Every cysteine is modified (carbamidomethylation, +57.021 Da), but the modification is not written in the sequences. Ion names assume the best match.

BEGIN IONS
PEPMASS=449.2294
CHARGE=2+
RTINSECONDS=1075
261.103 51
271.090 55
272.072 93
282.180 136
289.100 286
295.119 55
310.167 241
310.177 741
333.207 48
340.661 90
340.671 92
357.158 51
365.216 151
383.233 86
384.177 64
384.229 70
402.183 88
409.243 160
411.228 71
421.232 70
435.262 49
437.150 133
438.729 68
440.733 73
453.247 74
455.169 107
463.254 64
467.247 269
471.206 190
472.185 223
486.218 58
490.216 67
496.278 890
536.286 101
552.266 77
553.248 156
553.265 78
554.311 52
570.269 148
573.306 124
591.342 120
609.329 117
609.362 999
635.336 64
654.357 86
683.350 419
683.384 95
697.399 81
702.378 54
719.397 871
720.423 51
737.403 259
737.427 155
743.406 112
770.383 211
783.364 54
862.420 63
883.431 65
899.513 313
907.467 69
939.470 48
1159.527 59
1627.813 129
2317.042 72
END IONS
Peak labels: 310.177 y2, 409.243 y3, 496.278 y4, 609.362 y5, 737.427 y6, 289.100 b2, 402.183 b3, 591.342 y5-H2O, 719.397 y6-H2O, 271.090 b2-H2O, 272.072 b2-NH3, 384.177 b3-H2O, 471.206 b4-H2O, 472.185 b4-NH3, 570.269 b5-H2O, 261.103 a2, 463.254 ISVY internal
Candidate: CQISVYK
Confidence: 0.99
Mods: only the fixed ones; Molecular formula: C39H64N10O12S; Theoretical neutral mass: 896.4426 Da; Measured neutral mass: 896.444 Da; Stretches of unproven order: Y6-K7

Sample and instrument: The material is from Adineta vaga. Sample conditions: material: whole animal soluble protein extract. For digestion, trypsin was used. The peptides were measured on timsTOF Pro.